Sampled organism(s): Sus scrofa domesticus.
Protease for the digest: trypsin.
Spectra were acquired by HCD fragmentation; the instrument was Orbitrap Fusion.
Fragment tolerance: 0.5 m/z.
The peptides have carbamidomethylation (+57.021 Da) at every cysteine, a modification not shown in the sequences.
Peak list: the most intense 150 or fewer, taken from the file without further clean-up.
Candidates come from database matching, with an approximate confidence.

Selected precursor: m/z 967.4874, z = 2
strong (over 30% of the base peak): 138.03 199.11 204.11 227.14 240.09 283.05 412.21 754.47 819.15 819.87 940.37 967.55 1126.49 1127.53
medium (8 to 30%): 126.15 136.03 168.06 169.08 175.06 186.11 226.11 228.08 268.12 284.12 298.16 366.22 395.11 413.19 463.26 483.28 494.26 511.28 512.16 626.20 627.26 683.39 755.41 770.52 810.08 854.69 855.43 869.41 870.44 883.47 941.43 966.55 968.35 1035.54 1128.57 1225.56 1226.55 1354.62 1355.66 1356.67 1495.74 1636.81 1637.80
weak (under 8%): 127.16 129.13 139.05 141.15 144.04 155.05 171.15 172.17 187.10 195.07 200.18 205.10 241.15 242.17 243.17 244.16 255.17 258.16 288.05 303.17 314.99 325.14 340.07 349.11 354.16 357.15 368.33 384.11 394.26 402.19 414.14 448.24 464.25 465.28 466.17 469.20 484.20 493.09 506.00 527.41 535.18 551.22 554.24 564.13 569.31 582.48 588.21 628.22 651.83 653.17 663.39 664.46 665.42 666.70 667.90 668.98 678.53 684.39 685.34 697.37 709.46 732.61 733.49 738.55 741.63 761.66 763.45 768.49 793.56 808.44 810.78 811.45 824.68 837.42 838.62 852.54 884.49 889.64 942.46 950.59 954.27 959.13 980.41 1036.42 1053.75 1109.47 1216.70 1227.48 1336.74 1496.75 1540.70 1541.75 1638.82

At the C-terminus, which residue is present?
Arginine (R)

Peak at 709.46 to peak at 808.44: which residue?
Here the gap is 98.98, a match for valine (V) with its residue mass of 99.07.

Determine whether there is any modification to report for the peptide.
No reportable modification.

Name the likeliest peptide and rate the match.
LLAPGQEVWADKYCQR (confidence 99%)

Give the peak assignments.
819.15 y13 2+, 227.14 b2, 1126.49 y8, 1127.53 y8 13C, 199.11 a2, 754.47 y5, 940.37 y7, 869.41 y6, 854.69 y14 2+, 1225.56 y9, 941.43 y7 13C, 1226.55 y9 13C, 626.20 y4, 175.06 y1, 1354.62 y10, 870.44 y6 13C, 755.41 y5 13C, 463.26 y3, 136.03 immonium Y, 1355.66 y10 13C, 395.11 b4, 770.52 y12 2+, 1636.81 y13, 298.16 b3, 810.08 y13-H2O 2+, 1637.80 y13 13C, 627.26 y4 13C, 303.17 y2, 464.25 y3 13C, 1109.47 y8-NH3, 808.44 b8, 709.46 b7

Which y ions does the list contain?
y1, y2, y3, y4, y5, y6, y7, y8, y9, y10, y12, y13 and y14.

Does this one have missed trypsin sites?
After K12; 1 in total.

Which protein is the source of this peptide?
Fc gamma binding protein (FCGBP, A0A8D1ZJ65), residues 364 to 379.